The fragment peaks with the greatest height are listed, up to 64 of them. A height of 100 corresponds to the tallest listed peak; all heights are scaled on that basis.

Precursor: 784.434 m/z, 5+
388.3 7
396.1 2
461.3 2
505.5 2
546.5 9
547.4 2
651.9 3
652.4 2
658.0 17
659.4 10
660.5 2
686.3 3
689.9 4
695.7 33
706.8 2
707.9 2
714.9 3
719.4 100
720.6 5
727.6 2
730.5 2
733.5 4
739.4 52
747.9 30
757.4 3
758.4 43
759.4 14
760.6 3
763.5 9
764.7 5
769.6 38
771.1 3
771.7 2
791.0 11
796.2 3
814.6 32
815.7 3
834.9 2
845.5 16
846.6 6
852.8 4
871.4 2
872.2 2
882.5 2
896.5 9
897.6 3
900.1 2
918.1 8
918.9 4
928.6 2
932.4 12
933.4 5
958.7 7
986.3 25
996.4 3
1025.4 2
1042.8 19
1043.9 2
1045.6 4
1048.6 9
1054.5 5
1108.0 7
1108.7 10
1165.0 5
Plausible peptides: {"(tmtpro)-IITHPNFNGNTLDNDIMLIK(tmtpro)LSSPATLNSR": 0.99}
Modifications: a TMTpro tag on the N-terminus and a TMTpro tag on K20; Elemental formula: C160[13C]14H287N43[15N]4O52S; Calculated monoisotopic mass: 3917.1330 Da; Bond coverage: 9 of 29; Species: Sus scrofa; Measured neutral mass: 3917.134 Da
Fragment assignments:
388.3 7 unknown
396.1 2 unknown
461.3 2 unknown
505.5 2 unknown
546.5 9 unknown
547.4 2 unknown
651.9 3 unknown
652.4 2 unknown
658.0 17 unknown
659.4 10 unknown
660.5 2 unknown
686.3 3 unknown
689.9 4 unknown
695.7 33 unknown
706.8 2 unknown
707.9 2 unknown
714.9 3 unknown
719.4 100 unknown
720.6 5 unknown
727.6 2 unknown
730.5 2 unknown
733.5 4 unknown
739.4 52 y11^2
747.9 30 unknown
757.4 3 unknown
758.4 43 y7
759.4 14 y7+i
760.6 3 unknown
763.5 9 unknown
764.7 5 unknown
769.6 38 b4
771.1 3 unknown
771.7 2 unknown
791.0 11 unknown
796.2 3 unknown
814.6 32 unknown
815.7 3 unknown
834.9 2 unknown
845.5 16 y8
846.6 6 y8+i
852.8 4 unknown
871.4 2 unknown
872.2 2 unknown
882.5 2 unknown
896.5 9 unknown
897.6 3 unknown
900.1 2 unknown
918.1 8 unknown
918.9 4 unknown
928.6 2 unknown
932.4 12 y9
933.4 5 y9+i
958.7 7 unknown
986.3 25 b15^2
996.4 3 unknown
1025.4 2 unknown
1042.8 19 b16^2
1043.9 2 unknown
1045.6 4 y10
1048.6 9 unknown
1054.5 5 unknown
1108.0 7 b17^2
1108.7 10 unknown
1165.0 5 unknown

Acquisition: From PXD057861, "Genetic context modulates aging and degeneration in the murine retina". The sample comes from Mus musculus. Experimental condition: material: retina; mixed conditions: nine mouse strains at 4, 12 and 18 months, both sexes, plus pooled carrier channel. The peptides come from proteins digested with trypsin. Spectra were acquired by CID fragmentation; the instrument was Orbitrap Eclipse. Fragment m/z values are accurate only to about 0.5.